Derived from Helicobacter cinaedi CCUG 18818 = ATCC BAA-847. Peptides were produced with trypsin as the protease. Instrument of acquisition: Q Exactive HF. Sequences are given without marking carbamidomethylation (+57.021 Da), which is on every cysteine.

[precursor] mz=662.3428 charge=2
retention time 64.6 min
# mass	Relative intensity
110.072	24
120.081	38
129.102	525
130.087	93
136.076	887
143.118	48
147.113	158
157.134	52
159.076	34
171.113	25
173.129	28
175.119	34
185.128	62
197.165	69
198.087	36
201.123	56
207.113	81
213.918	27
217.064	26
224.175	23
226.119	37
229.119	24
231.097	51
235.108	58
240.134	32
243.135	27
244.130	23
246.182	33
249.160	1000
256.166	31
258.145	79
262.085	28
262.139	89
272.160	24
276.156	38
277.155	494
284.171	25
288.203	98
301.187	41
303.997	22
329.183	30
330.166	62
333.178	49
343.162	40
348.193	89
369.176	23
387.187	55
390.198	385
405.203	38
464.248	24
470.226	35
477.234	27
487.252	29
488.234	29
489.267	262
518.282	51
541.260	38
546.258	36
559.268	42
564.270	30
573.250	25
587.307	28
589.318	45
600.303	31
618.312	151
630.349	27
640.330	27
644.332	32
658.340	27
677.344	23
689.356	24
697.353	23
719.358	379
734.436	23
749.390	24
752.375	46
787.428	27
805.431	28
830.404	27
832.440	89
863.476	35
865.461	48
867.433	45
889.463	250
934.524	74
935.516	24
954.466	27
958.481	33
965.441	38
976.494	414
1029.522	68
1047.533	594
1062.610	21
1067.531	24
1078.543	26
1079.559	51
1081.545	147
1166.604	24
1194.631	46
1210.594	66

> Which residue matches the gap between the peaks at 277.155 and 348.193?
The difference is 71.038, which corresponds to alanine (A), residue mass 71.037.

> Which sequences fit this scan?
{"LYASGITEVGADK": "99%"}

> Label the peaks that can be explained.
249.160 (a2); 136.076 (imm Y); 1047.533 (y11); 129.102 (y1-H2O); 277.155 (b2); 976.494 (y10); 390.198 (y4); 719.358 (y7); 489.267 (y5); 889.463 (y9); 147.113 (y1); 618.312 (y6); 130.087 (y1-NH3); 262.139 (y2); 832.440 (y8); 348.193 (b3); 207.113 (int YA-CO); 258.145 (int SGI); 1029.522 (y11-H2O); 1210.594 (y12); 330.166 (int TEV); 235.108 (int YA); 201.123 (int EV-CO); 387.187 (int TEVG); 231.097 (int TE); 333.178 (y3); 143.118 (int GI-CO); 343.162 (int VGAD); 159.076 (int AS); 958.481 (y10-H2O); 240.134 (int SGI-H2O); 600.303 (y6-H2O); 329.183 (int ASGI); 171.113 (int GI); 229.119 (int EV); 272.160 (int GIT); 244.130 (y2-H2O)

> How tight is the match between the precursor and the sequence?
The theoretical m/z is 662.3432, which gives an error of -0.6 ppm.

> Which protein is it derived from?
Polyphosphate kinase (ppk, A0AAI8MNP2), residues 62 to 74.